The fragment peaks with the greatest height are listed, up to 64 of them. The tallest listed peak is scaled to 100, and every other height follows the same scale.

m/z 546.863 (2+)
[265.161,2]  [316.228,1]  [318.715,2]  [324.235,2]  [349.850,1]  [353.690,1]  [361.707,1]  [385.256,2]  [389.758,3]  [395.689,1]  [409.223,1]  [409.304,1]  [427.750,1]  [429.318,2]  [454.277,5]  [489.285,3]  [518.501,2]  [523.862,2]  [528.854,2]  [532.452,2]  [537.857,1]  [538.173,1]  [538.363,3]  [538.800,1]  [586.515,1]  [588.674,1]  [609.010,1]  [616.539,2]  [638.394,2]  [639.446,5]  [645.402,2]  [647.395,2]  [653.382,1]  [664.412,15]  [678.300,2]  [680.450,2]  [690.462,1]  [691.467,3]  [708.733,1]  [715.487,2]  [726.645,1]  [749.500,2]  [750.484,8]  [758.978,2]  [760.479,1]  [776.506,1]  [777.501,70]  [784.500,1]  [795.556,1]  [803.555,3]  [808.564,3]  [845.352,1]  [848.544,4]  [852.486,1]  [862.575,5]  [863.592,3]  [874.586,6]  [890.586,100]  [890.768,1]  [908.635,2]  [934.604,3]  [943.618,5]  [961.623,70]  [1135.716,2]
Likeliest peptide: SPLRPLLLAL (confident)
Modifications: none
Calculated monoisotopic mass: 1091.7067 Da
Bonds covered: 7 of 9
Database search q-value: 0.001
Protein: Syncollin (SYCN, Q0VAF6)
Taxon: Homo sapiens
Observed mass: 1091.711 Da
Annotated peaks: y3 at 316.23, int. PLL at 324.24, y7-NH3 2+ at 389.76, y4 at 429.32, b4 at 454.28, precursor-H2O 2+ at 537.86, y6 at 639.45, b6-NH3 at 647.40, b6 at 664.41, int. PLRPLL at 690.46, a7 at 749.50, b7-NH3 at 760.48, b7 at 777.50, y7 at 795.56, b8 at 890.59, y8 at 908.64, b9-H2O at 943.62, b9 at 961.62

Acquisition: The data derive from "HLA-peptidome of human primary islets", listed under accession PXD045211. The sample originates from Homo sapiens. Recorded for this sample: material: pancreatic islets; clinical group: non-diabetic donor; treatment: none (untreated); extract: HLA class I-bound peptides (W6/32 immunoprecipitation). No protease step here; the peptides were measured undigested. Acquired on timsTOF SCP.